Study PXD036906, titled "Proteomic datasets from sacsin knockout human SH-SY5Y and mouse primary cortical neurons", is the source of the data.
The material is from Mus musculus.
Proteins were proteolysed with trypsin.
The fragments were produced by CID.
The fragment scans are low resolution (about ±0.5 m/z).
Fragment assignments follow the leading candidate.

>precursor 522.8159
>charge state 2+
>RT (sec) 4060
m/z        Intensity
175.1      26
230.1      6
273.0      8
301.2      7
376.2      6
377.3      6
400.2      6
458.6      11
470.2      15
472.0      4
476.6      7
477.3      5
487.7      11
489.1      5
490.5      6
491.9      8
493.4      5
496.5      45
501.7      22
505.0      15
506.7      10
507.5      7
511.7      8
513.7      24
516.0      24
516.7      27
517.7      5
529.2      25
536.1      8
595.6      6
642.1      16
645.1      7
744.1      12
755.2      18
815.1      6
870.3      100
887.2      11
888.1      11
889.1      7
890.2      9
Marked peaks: 175.1 = y1 +R; 516.0 = y4 +LLD; 645.1 = y5 +E; 744.1 = y6 +V; 301.2 = b1 +(+229.16)-A; 400.2 = b2 +V; 529.2 = b3 +E; 642.1 = b4 +L; 755.2 = b5 +L; 870.3 = b6 +D; 273.0 = a1; 513.7 = prec-H2O++
Leading candidate: (+229.16)-AVELLDR - 90%; (+229.16)-ALDLLDR - 5%
Mods: a TMT 6/10/11-plex tag on the N-terminus
Chemical formula: C43[13C]4H82N11[15N]O14
Theoretical neutral mass: 1043.6178 Da
Precursor mass error: -0.5 ppm
Neutral mass: 1043.617 Da